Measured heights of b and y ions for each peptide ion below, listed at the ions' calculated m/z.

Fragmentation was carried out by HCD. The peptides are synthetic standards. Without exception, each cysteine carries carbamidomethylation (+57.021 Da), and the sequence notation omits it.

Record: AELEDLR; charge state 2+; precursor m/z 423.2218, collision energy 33
(175.119 19) [y1]
(201.087 31) [b2]
(288.203 100) [y2]
(314.171 1) [b3]
(323.182 1) [y5++]
(403.230 18) [y3]
(532.273 28) [y4]
(645.357 55) [y5]
(774.399 7) [y6]

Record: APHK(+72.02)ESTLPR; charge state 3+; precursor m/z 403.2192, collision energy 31
(136.589 5) [y2++]
(169.097 83) [b2]
(175.119 51) [y1]
(193.132 3) [y3++]
(243.655 1) [y4++]
(253.640 3) [b4++]
(272.172 100) [y2]
(287.171 1) [y5++]
(306.156 5) [b3]
(318.161 7) [b5++]
(361.677 5) [b6++]
(385.256 39) [y3]
(451.751 1) [y7++]
(486.303 27) [y4]
(506.272 6) [b4]
(520.280 14) [y8++]
(568.807 22) [y9++]
(573.336 21) [y5]
(635.315 14) [b5]
(702.378 5) [y6]
(722.347 3) [b6]
(823.394 7) [b7]
(902.494 9) [y7]
(1039.553 1) [y8]

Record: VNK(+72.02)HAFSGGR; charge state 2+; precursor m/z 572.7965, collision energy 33
(175.119 47) [y1]
(214.119 8) [b2]
(366.183 44) [y7++]
(376.194 26) [y4]
(414.235 31) [b3]
(466.241 29) [y8++]
(523.262 93) [y5]
(594.299 91) [y6]
(622.331 11) [b5]
(731.358 100) [y7]
(769.399 9) [b6]
(931.474 21) [y8]

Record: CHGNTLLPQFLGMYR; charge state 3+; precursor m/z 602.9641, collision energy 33
(149.552 7) [b2++]
(175.119 37) [y1]
(285.608 4) [b5++]
(298.097 23) [b2]
(469.161 7) [b4]
(469.223 7) [y3]
(506.258 32) [y8++]
(526.244 58) [y4]
(570.209 39) [b5]
(639.328 42) [y5]
(683.293 65) [b6]
(786.397 79) [y6]
(796.377 57) [b7]
(914.455 34) [y7]
(1011.508 100) [y8]
(1021.488 11) [b9]

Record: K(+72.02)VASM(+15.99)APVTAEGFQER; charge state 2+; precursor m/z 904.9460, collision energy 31
(175.119 42) [y1]
(300.192 44) [b2]
(304.162 1) [y2]
(371.229 100) [b3]
(432.220 5) [y3]
(522.773 2) [b10++]
(567.283 2) [y10++]
(579.289 5) [y4]
(587.295 9) [b11++]
(602.801 2) [y11++]
(605.296 5) [b5]
(636.310 21) [y5]
(676.333 3) [b6]
(689.340 4) [b13++]
(753.369 4) [b14++]
(765.353 12) [y6]
(773.386 3) [b7]
(836.390 15) [y7]
(937.437 20) [y8]
(1036.506 1) [y9]
(1133.559 82) [y10]
(1204.596 21) [y11]
(1438.663 11) [y13]
(1509.700 7) [y14]

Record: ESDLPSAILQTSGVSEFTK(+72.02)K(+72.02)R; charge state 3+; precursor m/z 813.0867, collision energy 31
(175.119 56) [y1]
(217.082 17) [b2]
(332.109 38) [b3]
(375.235 19) [y2]
(412.237 12) [y5++]
(445.193 21) [b4]
(520.275 6) [y7++]
(542.246 2) [b5]
(575.351 2) [y3]
(676.399 43) [y4]
(756.389 8) [y12++]
(812.931 100) [y13++]
(823.467 35) [y5]
(926.483 9) [b9]
(952.510 24) [y6]
(1039.542 47) [y7]
(1154.605 3) [y20++]
(1155.589 2) [b11]
(1195.632 30) [y9]
(1282.664 35) [y10]
(1383.711 21) [y11]
(1511.770 3) [y12]
(1624.854 4) [y13]

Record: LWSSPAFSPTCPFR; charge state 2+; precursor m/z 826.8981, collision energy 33
(175.119 12) [y1]
(300.171 32) [b2]
(387.203 5) [b3]
(419.240 8) [y3]
(474.235 4) [b4]
(579.271 3) [y4]
(590.284 4) [y10++]
(680.318 3) [y5]
(777.371 37) [y6]
(864.403 42) [y7]
(1011.472 29) [y8]
(1082.509 19) [y9]
(1179.562 100) [y10]
(1266.594 24) [y11]
(1353.626 74) [y12]

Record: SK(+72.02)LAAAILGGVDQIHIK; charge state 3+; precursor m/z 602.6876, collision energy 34
(147.113 11) [y1]
(201.123 5) [b3++]
(260.197 12) [y2]
(288.155 47) [b2]
(397.256 39) [y3]
(401.239 20) [b3]
(420.763 2) [b8++]
(426.751 3) [y7++]
(455.261 7) [y8++]
(472.277 11) [b4]
(483.772 8) [y9++]
(510.340 9) [y4]
(527.319 4) [b11++]
(540.314 6) [y10++]
(543.314 16) [b5]
(614.351 44) [b6]
(638.398 12) [y5]
(727.435 19) [b7]
(753.425 35) [y6]
(852.494 8) [y7]
(909.515 22) [y8]
(966.537 100) [y9]
(1079.621 38) [y10]
(1192.705 6) [y11]
(1263.742 3) [y12]

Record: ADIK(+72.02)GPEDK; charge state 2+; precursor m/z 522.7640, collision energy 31
(147.113 20) [y1]
(187.071 19) [b2]
(300.155 14) [b3]
(373.190 13) [y6++]
(391.182 5) [y3]
(429.732 20) [y7++]
(488.235 24) [y4]
(500.271 6) [b4]
(545.257 100) [y5]
(557.293 1) [b5]
(745.373 65) [y6]
(858.457 18) [y7]
(973.484 5) [y8]